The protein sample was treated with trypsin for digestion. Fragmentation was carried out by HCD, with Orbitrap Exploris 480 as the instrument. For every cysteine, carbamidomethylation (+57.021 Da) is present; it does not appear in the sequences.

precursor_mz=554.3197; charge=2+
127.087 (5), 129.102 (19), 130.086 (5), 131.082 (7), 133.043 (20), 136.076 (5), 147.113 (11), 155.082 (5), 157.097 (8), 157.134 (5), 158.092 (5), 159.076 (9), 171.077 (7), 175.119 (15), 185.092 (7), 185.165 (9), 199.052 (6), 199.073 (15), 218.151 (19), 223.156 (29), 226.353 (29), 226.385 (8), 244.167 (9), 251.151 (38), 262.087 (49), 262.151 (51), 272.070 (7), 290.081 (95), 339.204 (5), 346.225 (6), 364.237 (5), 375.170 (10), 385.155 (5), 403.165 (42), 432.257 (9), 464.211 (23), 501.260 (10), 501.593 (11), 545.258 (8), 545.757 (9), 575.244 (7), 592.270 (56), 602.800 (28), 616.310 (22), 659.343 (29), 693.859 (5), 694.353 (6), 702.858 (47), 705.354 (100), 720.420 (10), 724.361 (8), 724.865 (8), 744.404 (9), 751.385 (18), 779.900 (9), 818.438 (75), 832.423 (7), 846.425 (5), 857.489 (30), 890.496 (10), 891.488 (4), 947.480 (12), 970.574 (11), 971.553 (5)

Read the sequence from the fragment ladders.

The neutral mass calculated from the precursor m/z 554.3197 and charge 2+ is 1106.625 Da.

y ladder as read from the C-terminus, with water plus a proton (19.018) as the base:
y1 147.113: +128.095 = K
y2 218.151: +71.038 = A
y ion 616.310: +398.159 = an open gap
y ion 744.404: +128.094 = K
y ion 857.489: +113.085 = L/I
y ion 970.574: +113.085 = L/I
Gap from the last y ion to MH+: 137.06 = H

Reading the b ions from the N-terminus, with a proton (1.007) as the start:
b2 251.151: +250.144 = a gap that could be H + L/I
b3 364.237: +113.086 = L/I
b ion 890.496: +526.259 = an open gap
Remainder from the last b ion to MH+ minus water: 199.13 = a gap that could be A + K

These singly charged ions give only part of the sequence: HLLK(398.159 Da)AK. Read L as L or I.

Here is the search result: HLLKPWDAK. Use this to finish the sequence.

398.159 Da is PWD, whose residues add up to 398.159.
The peptide's calculated mass is 1106.624 Da.

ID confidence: 99%
Peak annotations: y1-H2O at 129.102; y1-NH3 at 130.086; y1 at 147.113; y2 at 218.151; a2 at 223.156; b2 at 251.151; b3-H2O at 346.225; b3 at 364.237; y5 at 616.310; y6 at 744.404; y7 at 857.489; b7 at 890.496; y8 at 970.574
Probable second peptide in the scan: CEILQSDSR (2+, m/z 554.26): y1 at 175.119; y2 at 262.151; b2 at 290.081; b3 at 403.165; y4 at 464.211; y5 at 592.270; y6 at 705.354; y7 at 818.438; y8 at 947.480